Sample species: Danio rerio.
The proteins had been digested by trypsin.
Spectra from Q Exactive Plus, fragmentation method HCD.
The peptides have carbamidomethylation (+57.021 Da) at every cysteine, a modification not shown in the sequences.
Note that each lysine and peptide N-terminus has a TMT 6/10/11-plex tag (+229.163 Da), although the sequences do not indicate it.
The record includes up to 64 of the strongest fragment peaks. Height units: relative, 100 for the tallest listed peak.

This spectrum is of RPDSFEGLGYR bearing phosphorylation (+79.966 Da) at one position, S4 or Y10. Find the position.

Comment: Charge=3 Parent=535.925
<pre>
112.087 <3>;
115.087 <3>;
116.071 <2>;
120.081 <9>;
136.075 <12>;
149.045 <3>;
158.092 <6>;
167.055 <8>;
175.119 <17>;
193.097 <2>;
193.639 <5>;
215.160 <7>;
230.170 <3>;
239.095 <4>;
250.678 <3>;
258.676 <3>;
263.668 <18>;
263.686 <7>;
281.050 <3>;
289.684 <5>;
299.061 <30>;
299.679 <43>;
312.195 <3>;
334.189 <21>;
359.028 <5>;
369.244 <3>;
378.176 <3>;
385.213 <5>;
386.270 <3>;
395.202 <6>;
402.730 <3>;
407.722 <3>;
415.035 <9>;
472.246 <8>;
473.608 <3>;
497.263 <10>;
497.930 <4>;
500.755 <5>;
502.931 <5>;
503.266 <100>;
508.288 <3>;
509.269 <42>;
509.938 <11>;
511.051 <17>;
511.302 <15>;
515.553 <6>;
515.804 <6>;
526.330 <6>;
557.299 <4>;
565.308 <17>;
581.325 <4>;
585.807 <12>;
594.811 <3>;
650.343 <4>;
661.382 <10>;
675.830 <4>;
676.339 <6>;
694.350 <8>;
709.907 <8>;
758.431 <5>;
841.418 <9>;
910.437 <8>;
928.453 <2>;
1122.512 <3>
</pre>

y5 at 565.308, y6 at 694.350 and y7 at 841.418 will fit S4 but will not fit Y10. Site = S4; peptide = RPDS(ph)FEGLGYR.

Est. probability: 99%
Annotation:
112.087: immonium R-NH3
120.081: immonium F
136.075: immonium Y
158.092: y1-NH3
175.119: y1
193.639: b1²⁺
230.170: tag ion
299.679: b3²⁺
334.189: b4-H3PO4²⁺
378.176: y3-NH3
386.270: b1
395.202: y3
407.722: b5-H3PO4²⁺
472.246: b6-H3PO4²⁺
500.755: b7-H3PO4²⁺
503.266: prec-H3PO4³⁺
508.288: y4
557.299: b8-H3PO4²⁺
565.308: y5
581.325: b3-NH3
585.807: b9-H3PO4²⁺
676.339: y6-H2O
694.350: y6
841.418: y7
910.437: y8-H3PO4
1122.512: y10-H3PO4